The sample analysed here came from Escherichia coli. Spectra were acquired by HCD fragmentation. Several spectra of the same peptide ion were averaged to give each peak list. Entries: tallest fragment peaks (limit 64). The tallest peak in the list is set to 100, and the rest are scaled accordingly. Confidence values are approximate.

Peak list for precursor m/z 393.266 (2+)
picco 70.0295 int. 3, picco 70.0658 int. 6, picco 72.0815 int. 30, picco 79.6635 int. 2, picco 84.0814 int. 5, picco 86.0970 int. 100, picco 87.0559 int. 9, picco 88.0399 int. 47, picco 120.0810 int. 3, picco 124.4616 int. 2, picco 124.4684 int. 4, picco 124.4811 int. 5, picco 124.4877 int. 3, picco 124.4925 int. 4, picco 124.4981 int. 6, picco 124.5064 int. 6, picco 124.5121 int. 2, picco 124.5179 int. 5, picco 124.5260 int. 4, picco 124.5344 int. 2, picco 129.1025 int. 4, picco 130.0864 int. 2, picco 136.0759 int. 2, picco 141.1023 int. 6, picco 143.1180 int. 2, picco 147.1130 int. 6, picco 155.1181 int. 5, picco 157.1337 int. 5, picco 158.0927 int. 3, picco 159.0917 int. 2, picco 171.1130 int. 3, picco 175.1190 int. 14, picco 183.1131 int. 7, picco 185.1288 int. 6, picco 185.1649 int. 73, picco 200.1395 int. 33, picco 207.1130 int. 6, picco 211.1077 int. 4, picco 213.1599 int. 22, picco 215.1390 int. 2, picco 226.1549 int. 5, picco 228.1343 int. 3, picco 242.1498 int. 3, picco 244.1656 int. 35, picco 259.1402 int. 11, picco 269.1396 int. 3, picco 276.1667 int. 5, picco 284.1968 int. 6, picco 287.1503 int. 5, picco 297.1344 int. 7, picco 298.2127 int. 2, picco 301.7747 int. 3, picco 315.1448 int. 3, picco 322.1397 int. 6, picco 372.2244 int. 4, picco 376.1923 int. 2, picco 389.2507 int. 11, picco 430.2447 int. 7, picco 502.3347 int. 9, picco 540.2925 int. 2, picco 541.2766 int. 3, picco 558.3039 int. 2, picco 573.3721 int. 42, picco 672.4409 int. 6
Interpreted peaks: [(72.0815, "imm(V)"), (86.0970, "imm(L/I)"), (143.1180, "internal-VA-CO"), (157.1337, "internal-AL-CO"), (158.0927, "y1-NH3"), (171.1130, "internal-VA"), (175.1190, "y1"), (185.1288, "internal-AL"), (185.1649, "a2"), (213.1599, "b2"), (215.1390, "internal-IT"), (259.1402, "y2-NH3"), (276.1667, "y2"), (284.1968, "b3"), (298.2127, "internal-ALI"), (372.2244, "y3-NH3"), (389.2507, "y3"), (502.3347, "y4"), (573.3721, "y5"), (672.4409, "y6")]
Proposed sequence: LVALITR (confidence 99%)
Elemental formula: C36H68N10O9 | Theoretical neutral mass: 784.5171 Da | Bonds covered: 6 of 6 | Protein's organism: Escherichia coli | Order not fixed by the main ion series: none